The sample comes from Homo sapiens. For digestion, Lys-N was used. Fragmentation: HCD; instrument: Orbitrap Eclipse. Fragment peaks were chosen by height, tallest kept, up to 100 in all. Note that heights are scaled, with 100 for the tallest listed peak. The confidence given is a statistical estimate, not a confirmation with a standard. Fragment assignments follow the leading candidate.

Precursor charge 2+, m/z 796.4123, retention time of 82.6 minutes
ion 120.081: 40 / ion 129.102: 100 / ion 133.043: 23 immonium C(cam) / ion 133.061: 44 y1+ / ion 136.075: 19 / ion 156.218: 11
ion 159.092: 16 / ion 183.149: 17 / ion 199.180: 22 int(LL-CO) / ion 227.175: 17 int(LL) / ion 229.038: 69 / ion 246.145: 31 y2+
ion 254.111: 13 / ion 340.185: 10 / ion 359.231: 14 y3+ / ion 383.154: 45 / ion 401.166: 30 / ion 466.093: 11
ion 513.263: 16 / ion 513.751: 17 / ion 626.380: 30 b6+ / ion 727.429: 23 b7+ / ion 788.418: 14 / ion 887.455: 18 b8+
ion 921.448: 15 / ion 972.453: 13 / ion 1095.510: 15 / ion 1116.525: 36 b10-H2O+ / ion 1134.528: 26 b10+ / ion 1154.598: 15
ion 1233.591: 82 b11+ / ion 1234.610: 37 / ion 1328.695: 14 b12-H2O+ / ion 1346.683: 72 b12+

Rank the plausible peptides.
KVDGLLTC(cam)C(cam)SVLIN, probability 99%

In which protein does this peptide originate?
N(G),N(G)-dimethylarginine dimethylaminohydrolase 1 (DDAH1, O94760), residues 267 to 280.

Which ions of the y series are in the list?
y1, y2 and y3.